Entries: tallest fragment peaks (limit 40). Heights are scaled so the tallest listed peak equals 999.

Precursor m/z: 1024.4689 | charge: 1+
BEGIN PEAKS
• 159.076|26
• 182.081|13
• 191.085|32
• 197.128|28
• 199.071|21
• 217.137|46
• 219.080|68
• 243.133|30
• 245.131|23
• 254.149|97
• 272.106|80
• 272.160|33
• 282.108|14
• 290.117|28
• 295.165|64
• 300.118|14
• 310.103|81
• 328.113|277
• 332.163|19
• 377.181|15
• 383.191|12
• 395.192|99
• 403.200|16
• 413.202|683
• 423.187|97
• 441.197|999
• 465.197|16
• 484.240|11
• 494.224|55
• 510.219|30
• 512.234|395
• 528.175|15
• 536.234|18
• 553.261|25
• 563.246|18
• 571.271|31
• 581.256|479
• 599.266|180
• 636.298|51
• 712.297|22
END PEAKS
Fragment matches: 182.081 [y1]; 295.165 [y2]; 199.071 [b2]; 328.113 [b3]; 441.197 [b4]; 512.234 [b5]; 599.266 [b6]; 423.187 [b4-H2O]; 494.224 [b5-H2O]; 581.256 [b6-H2O]; 712.297 [b7-H2O]; 300.118 [a3]; 413.202 [a4]; 484.240 [a5]; 571.271 [a6]; 159.076 [internal-AS]; 191.085 [internal-SM-CO]; 217.137 [internal-ML-CO]; 219.080 [internal-SM]; 243.133 [internal-EI]; 245.131 [internal-ML]; 254.149 [internal-IAS-H2O]; 272.106 [internal-ASM-H2O]; 272.160 [internal-IAS]; 290.117 [internal-ASM]; 332.163 [internal-SML]; 403.200 [internal-IASM]
Sequence: (-17.03)-QSEIASMLY - almost certain, 99%
Modifications: cyclisation to pyroglutamate on the N-terminus
Formula: C45H69N9O16S
Precursor mass error: +3.2 ppm
Cleavages seen: 7 of 8
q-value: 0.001
Protein: KN motif and ankyrin repeat domain-containing protein 2 (KANK2, Q63ZY3)
Residues: 818-826
Species: Homo sapiens
Order not shown by the fragments: Q1-S2

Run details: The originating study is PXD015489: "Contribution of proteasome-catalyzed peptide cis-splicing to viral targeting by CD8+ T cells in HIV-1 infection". The biological material was derived from Homo sapiens. Sample conditions: strain: C8166; material: T cell line cells; treatment: uninfected; extract: HLA class I-bound peptides (W6/32 immunoprecipitation). The peptides were measured without protease digestion. Data were collected on Orbitrap Fusion Lumos.